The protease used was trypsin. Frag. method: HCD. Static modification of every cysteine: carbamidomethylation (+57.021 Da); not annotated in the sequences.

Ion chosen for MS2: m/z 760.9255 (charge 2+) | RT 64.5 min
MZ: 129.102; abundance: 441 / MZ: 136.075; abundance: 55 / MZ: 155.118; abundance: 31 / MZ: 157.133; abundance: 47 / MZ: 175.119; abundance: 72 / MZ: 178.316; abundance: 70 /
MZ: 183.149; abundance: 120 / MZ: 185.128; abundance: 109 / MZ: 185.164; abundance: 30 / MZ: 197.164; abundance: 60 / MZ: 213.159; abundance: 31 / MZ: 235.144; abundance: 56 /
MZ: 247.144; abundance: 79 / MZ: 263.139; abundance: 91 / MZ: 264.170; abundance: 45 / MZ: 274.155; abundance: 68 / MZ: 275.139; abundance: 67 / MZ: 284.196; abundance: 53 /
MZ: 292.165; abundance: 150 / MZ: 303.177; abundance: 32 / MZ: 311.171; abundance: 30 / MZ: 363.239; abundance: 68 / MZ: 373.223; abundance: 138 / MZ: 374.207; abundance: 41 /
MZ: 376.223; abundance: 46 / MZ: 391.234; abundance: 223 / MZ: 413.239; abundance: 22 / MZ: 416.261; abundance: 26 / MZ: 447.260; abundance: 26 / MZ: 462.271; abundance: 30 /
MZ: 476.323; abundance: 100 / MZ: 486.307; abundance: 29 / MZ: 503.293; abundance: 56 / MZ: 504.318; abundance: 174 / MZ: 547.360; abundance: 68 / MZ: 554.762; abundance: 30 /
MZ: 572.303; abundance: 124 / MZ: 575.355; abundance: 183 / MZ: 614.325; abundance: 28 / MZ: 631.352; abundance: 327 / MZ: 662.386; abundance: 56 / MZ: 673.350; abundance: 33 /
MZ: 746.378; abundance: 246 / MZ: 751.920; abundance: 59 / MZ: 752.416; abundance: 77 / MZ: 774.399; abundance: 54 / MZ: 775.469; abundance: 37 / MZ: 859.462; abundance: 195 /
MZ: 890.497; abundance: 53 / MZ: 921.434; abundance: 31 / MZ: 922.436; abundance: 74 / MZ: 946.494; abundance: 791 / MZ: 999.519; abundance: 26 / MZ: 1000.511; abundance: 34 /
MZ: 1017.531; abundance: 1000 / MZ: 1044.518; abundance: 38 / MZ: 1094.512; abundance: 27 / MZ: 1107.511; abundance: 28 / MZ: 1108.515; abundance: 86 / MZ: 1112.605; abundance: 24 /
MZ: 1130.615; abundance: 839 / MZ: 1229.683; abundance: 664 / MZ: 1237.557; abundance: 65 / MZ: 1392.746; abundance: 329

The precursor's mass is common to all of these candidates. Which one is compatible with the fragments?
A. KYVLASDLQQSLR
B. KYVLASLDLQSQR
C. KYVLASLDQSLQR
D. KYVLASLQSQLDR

Answer: C
How many b and y ions match? 15 for A, 17 for B, 19 for C and 14 for D.

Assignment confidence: 0.99
Fragment ions:
immonium Y 136.075
y1 175.119
VL-CO internal 185.164
VL internal 213.159
YV-CO internal 235.144
YV internal 263.139
a2 264.170
b2-H2O 274.155
b2-NH3 275.139
b2 292.165
y2 303.177
a3 363.239
b3-H2O 373.223
b3-NH3 374.207
YVL internal 376.223
b3 391.234
y3 416.261
YVLA internal 447.260
a4 476.323
b4-H2O 486.307
y4 503.293
b4 504.318
a5 547.360
b5 575.355
y5-NH3 614.325
y5 631.352
b6 662.386
y6 746.378
precursor-H2O^2 751.920
precursor-NH3^2 752.416
b7 775.469
y7 859.462
b8 890.497
y8 946.494
y9-H2O 999.519
y9-NH3 1000.511
y9 1017.531
y10-H2O 1112.605
y10 1130.615
y11 1229.683
y12 1392.746
Probable co-eluting peptide: ALVEWM[Oxidation]TTPEAQK, charge 2, m/z 760.38; its peaks: b2 185.128, b3 284.196, b4 413.239, y5 572.303, y6 673.350, y7 774.399, y8 921.434, y9 1107.511